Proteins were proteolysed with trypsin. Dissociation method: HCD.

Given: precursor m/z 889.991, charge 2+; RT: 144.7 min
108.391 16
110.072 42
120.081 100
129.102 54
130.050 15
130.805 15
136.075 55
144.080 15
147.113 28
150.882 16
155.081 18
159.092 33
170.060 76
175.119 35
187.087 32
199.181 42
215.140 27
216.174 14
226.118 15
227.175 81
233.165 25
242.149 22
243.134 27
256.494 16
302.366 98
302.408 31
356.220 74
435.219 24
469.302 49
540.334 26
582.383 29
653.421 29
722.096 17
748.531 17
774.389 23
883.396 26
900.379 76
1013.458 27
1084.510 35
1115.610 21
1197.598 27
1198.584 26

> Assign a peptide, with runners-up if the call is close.
ILEIILALGNYMNSSK (99%)

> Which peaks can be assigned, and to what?
- y1, 147.11
- y4, 435.22
- y8, 900.38
- y9, 1013.46
- y10, 1084.51
- y11, 1197.60
- b2, 227.18
- b3, 356.22
- b4, 469.30
- b5, 582.38
- y1-H2O, 129.10
- a2, 199.18
- int(ALG), 242.15
- imm. Y, 136.08
- y11 isotope, 1198.58

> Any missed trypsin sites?
No site was missed.

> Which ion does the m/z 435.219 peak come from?
m/z 435.219 is identified as y4, representing the last 4 residues (NSSK), charge 1+.

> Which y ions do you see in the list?
y1, y4, y8, y9, y10 and y11.